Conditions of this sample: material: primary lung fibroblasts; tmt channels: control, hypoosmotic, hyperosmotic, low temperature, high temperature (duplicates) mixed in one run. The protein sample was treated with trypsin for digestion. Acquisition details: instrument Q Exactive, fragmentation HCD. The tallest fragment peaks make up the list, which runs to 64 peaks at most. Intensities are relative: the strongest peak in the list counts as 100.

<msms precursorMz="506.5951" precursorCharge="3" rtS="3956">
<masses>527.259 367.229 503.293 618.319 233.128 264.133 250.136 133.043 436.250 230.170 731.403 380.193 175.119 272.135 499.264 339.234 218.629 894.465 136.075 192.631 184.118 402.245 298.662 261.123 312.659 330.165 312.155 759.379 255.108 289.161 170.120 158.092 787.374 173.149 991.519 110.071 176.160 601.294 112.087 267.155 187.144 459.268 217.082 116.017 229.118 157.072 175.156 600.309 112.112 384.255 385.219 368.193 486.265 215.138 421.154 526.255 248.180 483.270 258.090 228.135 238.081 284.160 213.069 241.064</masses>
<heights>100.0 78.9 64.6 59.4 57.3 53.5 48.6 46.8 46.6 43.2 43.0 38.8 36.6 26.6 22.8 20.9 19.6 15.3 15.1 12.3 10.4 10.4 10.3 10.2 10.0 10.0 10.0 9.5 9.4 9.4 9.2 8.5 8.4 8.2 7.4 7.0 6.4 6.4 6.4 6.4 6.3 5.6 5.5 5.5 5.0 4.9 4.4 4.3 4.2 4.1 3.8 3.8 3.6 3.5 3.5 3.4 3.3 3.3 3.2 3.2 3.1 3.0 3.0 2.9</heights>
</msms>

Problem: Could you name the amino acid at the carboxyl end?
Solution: R, that is, arginine.

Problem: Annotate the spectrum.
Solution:
175.119 y1 +R
289.161 y2 +N
402.245 y3 +I
503.293 y4 +T
618.319 y5 +D
731.403 y6 +L
894.465 y7 +Y
991.519 y8 +P
367.229 b1 +[+229.1629]-H
184.118 b1^2
527.259 b2 +C[+57.0215]
264.133 b2^2
312.659 b3^2 +P
787.374 b4 +Y
158.092 y1-NH3
272.135 y2-NH3
385.219 y3-NH3
486.265 y4-NH3
600.309 y5-H2O
601.294 y5-NH3
339.234 a1
499.264 a2
759.379 a4
187.144 TI-CO internal
215.138 TI internal
217.082 DT internal
228.135 IN internal
229.118 LD internal
233.128 PY-CO internal
258.090 C[+57.0215]P internal
261.123 PY internal
312.155 LDT-H2O internal
330.165 LDT internal
421.154 C[+57.0215]PY internal
110.071 immonium H
112.087 immonium R-NH3
133.043 immonium C(cam)
136.075 immonium Y
230.170 cleaved tag

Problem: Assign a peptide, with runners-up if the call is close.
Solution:
* [+229.1629]-HC[+57.0215]PYLDTINR (99%)

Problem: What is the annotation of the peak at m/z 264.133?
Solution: Assignment for m/z 264.133: b2^2, i.e. the first 2 residues (HC), charge 2+.

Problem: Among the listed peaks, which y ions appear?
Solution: y1, y2, y3, y4, y5, y6, y7 and y8.